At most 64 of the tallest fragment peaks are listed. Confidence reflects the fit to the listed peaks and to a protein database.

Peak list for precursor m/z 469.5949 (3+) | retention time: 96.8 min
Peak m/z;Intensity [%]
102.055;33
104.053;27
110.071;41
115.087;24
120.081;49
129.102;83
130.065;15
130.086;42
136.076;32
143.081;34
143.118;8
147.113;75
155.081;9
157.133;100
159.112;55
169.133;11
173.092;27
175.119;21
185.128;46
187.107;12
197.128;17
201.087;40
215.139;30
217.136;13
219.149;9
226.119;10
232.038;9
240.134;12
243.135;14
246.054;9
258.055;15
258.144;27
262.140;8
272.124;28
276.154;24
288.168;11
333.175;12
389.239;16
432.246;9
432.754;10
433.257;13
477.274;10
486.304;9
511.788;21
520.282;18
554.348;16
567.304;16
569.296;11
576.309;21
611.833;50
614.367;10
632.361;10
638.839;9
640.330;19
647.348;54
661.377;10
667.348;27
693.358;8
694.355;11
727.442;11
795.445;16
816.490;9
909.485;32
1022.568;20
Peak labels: [(147.11, "y(1)"), (276.15, "y(2)"), (389.24, "y(3)"), (520.28, "y(4)"), (667.35, "y(5)"), (795.45, "y(6)"), (909.49, "y(7)"), (1022.57, "y(8)"), (511.79, "y(8) 2+"), (576.31, "y(9) 2+"), (611.83, "y(10) 2+"), (647.35, "y(11) 2+"), (185.13, "b(2)"), (129.10, "y(1)-H2O"), (130.09, "y(1)-NH3"), (258.14, "y(2)-H2O"), (567.30, "y(9)-H2O 2+"), (638.84, "y(11)-NH3 2+"), (157.13, "a(2)"), (115.09, "internal AA-CO"), (143.08, "internal AA"), (173.09, "internal AE-CO"), (201.09, "internal AE"), (215.14, "internal EL-CO"), (243.14, "internal EL"), (272.12, "internal AAE"), (102.06, "E immonium"), (104.05, "M immonium"), (120.08, "F immonium")]
Match: LAAELNKFMLEK
How sure: 99%
Competing matches: none
Mods: none; Theoretical neutral mass: 1405.7639 Da; Intensity explained: 67%; Backbone bonds with an ion: 11 of 11; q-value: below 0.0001; Stretches of unproven order: none

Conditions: The study covers Homo sapiens and Mus musculus. The peptides come from proteins digested with trypsin. Instrument | Q Exactive.